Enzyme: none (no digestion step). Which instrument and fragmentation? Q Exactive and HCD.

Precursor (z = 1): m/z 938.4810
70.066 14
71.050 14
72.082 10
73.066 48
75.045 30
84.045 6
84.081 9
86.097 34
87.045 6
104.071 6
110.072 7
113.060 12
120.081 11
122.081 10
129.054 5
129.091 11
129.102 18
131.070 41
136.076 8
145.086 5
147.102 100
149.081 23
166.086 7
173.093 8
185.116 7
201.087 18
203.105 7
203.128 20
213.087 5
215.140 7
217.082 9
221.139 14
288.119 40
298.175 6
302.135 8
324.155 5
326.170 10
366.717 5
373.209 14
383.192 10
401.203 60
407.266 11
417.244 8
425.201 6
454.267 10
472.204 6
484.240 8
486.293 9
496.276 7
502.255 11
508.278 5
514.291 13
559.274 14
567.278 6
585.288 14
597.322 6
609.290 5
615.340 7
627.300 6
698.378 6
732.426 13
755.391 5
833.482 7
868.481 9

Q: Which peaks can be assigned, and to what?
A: y1 (166.086); y3 (324.155); y4 (425.201); b2 (217.082); b3 (288.119); b4 (401.203); b5 (514.291); b6 (615.340); b4-18 (383.192); b5-18 (496.276); b6-18 (597.322); b7-18 (698.378); b8-18 (755.391); a4 (373.209); a5 (486.293); imm. E-18 (84.045); imm. L/I (86.097); imm. F (120.081)

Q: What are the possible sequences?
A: SEALITTGF
How sure: firm

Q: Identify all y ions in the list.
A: y1, y3 and y4.

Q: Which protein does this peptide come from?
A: Solute carrier organic anion transporter family member 4C1 (SLCO4C1, Q6ZQN7), residues 393 to 401.

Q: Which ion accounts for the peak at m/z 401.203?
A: m/z 401.203 is b4: the first 4 residues (SEAL), charge 1+.